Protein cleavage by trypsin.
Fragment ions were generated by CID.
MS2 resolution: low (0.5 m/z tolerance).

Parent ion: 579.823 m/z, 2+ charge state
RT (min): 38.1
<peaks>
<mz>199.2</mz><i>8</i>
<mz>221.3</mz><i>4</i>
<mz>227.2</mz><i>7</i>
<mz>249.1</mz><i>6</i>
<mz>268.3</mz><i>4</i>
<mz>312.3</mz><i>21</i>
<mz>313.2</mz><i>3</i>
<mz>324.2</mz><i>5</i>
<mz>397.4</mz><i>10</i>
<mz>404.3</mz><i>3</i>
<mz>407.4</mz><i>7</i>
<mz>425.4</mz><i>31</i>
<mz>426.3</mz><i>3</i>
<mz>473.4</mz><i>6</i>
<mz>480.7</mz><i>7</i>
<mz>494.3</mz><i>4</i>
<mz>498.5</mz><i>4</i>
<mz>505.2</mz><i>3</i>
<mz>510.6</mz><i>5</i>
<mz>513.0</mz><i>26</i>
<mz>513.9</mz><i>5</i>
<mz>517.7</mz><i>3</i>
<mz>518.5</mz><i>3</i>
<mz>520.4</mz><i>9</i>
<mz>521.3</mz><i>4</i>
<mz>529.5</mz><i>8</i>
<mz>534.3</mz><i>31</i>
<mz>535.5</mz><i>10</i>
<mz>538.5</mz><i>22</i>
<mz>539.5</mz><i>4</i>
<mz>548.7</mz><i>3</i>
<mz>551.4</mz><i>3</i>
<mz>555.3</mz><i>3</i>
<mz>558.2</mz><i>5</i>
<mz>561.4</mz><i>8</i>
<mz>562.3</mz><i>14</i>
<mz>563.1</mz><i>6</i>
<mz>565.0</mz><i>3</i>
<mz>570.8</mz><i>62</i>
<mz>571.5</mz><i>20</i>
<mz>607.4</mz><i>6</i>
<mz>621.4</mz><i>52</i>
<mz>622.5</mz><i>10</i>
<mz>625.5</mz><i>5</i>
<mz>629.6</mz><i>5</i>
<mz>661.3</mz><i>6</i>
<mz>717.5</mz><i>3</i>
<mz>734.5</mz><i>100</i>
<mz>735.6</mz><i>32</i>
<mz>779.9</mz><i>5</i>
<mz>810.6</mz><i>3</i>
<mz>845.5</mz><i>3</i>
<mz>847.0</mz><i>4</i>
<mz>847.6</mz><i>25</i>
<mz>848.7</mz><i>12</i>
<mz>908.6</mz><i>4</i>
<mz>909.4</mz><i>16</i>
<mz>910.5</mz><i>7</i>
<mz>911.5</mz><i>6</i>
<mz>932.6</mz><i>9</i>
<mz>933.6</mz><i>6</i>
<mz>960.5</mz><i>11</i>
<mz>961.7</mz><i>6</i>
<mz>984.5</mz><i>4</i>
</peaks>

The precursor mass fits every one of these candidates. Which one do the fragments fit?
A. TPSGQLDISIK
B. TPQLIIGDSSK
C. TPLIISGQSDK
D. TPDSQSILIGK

C, namely TPLIISGQSDK. Matched b and y fragment ions: 4 for A, 4 for B, 13 for C and 5 for D.

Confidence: very high
Peak labels:
m/z 734.5: y7
m/z 570.8: precursor-H2O²⁺
m/z 621.4: y6
m/z 735.6: y7 M+1
m/z 425.4: b4
m/z 534.3: y5
m/z 847.6: y8
m/z 538.5: b5
m/z 312.3: b3
m/z 848.7: y8 M+1
m/z 960.5: y9
m/z 397.4: a4
m/z 622.5: y6 M+1
m/z 535.5: y5 M+1
m/z 520.4: b5-H2O or y10-H2O²⁺
m/z 199.2: b2
m/z 407.4: b4-H2O
m/z 607.4: b6-H2O
m/z 961.7: y9 M+1
m/z 625.5: b6
m/z 539.5: b5 M+1
m/z 810.6: b8
m/z 426.3: b4 M+1
m/z 717.5: y7-NH3